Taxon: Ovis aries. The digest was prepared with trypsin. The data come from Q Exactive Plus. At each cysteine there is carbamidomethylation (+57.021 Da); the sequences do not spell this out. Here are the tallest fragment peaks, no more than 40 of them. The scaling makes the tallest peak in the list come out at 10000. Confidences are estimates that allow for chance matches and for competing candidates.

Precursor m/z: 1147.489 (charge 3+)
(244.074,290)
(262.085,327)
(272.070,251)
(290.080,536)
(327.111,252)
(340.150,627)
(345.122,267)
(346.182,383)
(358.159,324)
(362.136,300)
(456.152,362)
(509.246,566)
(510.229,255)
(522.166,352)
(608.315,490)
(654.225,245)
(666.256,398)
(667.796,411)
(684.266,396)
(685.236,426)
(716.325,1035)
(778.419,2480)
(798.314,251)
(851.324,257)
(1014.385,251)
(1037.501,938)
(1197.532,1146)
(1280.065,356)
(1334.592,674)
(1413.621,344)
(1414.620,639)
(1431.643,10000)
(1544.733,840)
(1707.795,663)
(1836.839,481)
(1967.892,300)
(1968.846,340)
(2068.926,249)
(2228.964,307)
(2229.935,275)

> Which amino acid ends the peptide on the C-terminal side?
R, that is, arginine.

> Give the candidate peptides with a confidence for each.
EVECTTYSEICTMEYIPHCGSDGIVYGNR
Estimated confidence: confident
Competing matches: none found

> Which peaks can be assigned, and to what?
1431.643 y13; 778.419 y7; 1197.532 y11; 716.325 y13++; 1037.501 y10; 1544.733 y14; 1334.592 y12; 1707.795 y15; 1414.620 y13-NH3; 340.150 b3-H2O; 509.246 y4; 290.080 EC internal; 608.315 y5; 1836.839 y16; 667.796 y12++; 346.182 y3; 522.166 CTME internal; 1413.621 y13-H2O; 262.085 CT internal; 358.159 b3; 2228.964 y19; 1967.892 y17; 362.136 TME internal; 244.074 CT-H2O internal; 272.070 EC-H2O internal; 2068.926 y18

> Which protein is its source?
Kazal-like domain-containing protein (JEQ12_016936, A0A836A9A8), residues 123 to 151; the same sequence is also encoded elsewhere (other genes: 1).